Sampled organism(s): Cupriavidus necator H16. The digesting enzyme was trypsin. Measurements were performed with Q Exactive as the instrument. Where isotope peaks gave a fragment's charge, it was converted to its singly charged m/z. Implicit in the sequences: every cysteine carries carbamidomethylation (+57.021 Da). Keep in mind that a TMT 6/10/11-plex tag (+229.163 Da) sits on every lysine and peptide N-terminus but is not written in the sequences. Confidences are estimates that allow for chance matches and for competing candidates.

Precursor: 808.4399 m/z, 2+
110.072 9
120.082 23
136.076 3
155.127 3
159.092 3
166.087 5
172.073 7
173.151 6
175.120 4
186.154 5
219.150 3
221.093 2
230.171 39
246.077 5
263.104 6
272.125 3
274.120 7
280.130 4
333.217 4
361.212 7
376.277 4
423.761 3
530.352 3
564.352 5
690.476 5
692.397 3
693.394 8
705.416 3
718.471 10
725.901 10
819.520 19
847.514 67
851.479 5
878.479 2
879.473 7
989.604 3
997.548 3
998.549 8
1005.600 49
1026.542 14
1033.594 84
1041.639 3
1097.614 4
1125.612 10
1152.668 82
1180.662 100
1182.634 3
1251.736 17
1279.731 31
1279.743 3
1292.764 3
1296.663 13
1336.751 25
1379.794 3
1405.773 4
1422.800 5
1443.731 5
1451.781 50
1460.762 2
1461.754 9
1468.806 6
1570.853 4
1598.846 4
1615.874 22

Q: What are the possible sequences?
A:
#1 MKEWFVGNF (confident, 99%)

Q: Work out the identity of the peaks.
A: 120.08 (immonium F) | 159.09 (immonium W) | 166.09 (y1) | 172.07 (internal GN) | 230.17 (cleaved tag) | 263.10 (y2-17) | 280.13 (y2) | 333.22 (a1) | 361.21 (b1) | 690.48 (a2) | 718.47 (b2) | 725.90 (b8^2+) | 819.52 (a3) | 847.51 (b3) | 1005.60 (a4) | 1033.59 (b4) | 1152.67 (a5) | 1180.66 (b5) | 1251.74 (a6) | 1279.73 (b6) | 1336.75 (b7) | 1615.87 (p)

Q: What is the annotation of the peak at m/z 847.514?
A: The identity of the m/z 847.514 peak is b3: the first 3 residues (MKE), charge 1+.